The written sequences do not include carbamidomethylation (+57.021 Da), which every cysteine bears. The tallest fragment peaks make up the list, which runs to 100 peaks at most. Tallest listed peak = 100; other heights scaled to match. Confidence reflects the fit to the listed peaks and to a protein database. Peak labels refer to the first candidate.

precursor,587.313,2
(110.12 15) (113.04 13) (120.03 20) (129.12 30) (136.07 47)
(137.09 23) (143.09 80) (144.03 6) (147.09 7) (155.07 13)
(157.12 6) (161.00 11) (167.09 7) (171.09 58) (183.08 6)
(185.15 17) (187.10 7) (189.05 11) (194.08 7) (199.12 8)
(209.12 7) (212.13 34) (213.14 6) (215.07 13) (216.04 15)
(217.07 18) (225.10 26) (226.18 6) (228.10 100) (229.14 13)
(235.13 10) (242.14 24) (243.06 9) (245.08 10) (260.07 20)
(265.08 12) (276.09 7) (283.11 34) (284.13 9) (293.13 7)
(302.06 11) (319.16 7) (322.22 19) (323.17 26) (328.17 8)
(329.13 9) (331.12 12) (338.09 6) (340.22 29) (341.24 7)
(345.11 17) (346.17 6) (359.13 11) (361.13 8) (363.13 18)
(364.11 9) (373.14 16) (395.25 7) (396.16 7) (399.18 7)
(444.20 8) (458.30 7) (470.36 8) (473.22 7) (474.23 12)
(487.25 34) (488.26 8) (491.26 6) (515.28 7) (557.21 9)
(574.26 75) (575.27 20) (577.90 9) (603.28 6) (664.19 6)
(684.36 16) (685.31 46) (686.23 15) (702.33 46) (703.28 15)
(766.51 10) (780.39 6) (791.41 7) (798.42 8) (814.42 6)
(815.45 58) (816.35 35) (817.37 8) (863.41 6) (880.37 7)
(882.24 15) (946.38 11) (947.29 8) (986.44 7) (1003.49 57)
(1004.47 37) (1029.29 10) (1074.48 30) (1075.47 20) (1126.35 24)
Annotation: 155.07: y1; 212.13: y2; 340.22: y3; 487.25: y4; 574.26: y5; 702.33: y6; 815.45: y7; 946.38: y8; 1003.49: y9; 1074.48: y10; 171.09: b2; 228.10: b3; 359.13: b4; 194.08: y2-H2O; 322.22: y3-H2O; 323.17: y3-NH3; 684.36: y6-H2O; 685.31: y6-NH3; 798.42: y7-NH3; 986.44: y9-NH3; 143.09: a2; 331.12: a4; 444.20: a5; 120.03: imm F; 488.26: y4 isotope; 575.27: y5 isotope; 686.23: y6-NH3 isotope; 703.28: y6 isotope; 816.35: y7 isotope; 947.29: y8 isotope; 1004.47: y9 isotope; 1075.47: y10 isotope
Leading candidate: VAGMLQSFQGK(+8)
How sure: high, 99%
Formula: C45[13C]6H84N12[15N]2O15S; Theoretical neutral mass: 1172.6103 Da; Explained intensity: 55%; Cleavages seen: 10 of 10; Protein match: NADH-ubiquinone oxidoreductase 75 kDa subunit, mitochondrial (NDUFS1, P28331); Species: Homo sapiens; Measured neutral mass: 1172.611 Da; Order not shown by the fragments: none

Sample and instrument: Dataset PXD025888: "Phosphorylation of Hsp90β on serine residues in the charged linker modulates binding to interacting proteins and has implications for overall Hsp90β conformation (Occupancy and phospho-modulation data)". The sample was prepared from Homo sapiens. Source instrument: Orbitrap Fusion. Fragment masses are of low resolution, good to about 0.5 m/z.